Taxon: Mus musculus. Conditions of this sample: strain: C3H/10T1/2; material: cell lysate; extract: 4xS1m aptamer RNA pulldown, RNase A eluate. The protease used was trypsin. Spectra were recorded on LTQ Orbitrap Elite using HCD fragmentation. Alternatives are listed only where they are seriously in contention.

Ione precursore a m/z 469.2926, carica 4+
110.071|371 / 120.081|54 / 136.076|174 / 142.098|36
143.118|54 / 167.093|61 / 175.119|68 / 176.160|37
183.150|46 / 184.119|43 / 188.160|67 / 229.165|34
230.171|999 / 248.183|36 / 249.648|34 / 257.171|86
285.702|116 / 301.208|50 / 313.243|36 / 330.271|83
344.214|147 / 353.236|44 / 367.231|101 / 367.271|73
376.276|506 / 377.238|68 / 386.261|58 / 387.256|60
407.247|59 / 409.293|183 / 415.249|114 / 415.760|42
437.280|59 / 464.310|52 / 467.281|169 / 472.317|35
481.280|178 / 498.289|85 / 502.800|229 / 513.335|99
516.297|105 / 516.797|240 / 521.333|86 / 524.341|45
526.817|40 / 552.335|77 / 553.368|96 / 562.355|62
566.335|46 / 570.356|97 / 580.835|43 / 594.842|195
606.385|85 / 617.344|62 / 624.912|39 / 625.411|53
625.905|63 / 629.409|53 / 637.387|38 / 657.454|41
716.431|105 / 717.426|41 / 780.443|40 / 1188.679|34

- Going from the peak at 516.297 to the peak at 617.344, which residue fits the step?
  The gap comes to 101.047. The residue that fits is threonine (T), residue mass 101.048.

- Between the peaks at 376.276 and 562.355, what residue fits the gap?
  The gap amounts to 186.079; the matching residue is tryptophan (W) at residue mass 186.079.

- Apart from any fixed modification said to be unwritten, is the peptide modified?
  The answer is yes: a TMT 6/10/11-plex tag on the N-terminus, a TMT 6/10/11-plex tag on K7 and a TMT 6/10/11-plex tag on K10.

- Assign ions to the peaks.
  m/z 376.276: y1 +K[+229.1629]
m/z 562.355: y2 +W
m/z 524.341: y4 2+ +K[+229.1629]Q
m/z 629.409: y6 2+ +PL
m/z 344.214: b1 +[+229.1629]-N
m/z 415.249: b2 +A
m/z 516.297: b3 +T
m/z 617.344: b4 +T
m/z 498.289: b3-H2O
m/z 387.256: a2
m/z 230.171: whole tag

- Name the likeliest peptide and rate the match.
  {"[+229.1629]-NATTPLK[+229.1629]QWK[+229.1629]": "confident, 99%"}

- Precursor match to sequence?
  The calculated m/z comes out at 469.2921, for an error of +1.0 ppm.

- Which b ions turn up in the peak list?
  b1, b2, b3 and b4.

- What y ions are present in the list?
  y1, y2, y4 and y6.

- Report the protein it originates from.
  Survival motor neuron protein (Smn1, P97801), residues 81 to 90; the same sequence is also encoded elsewhere (other genes: 1).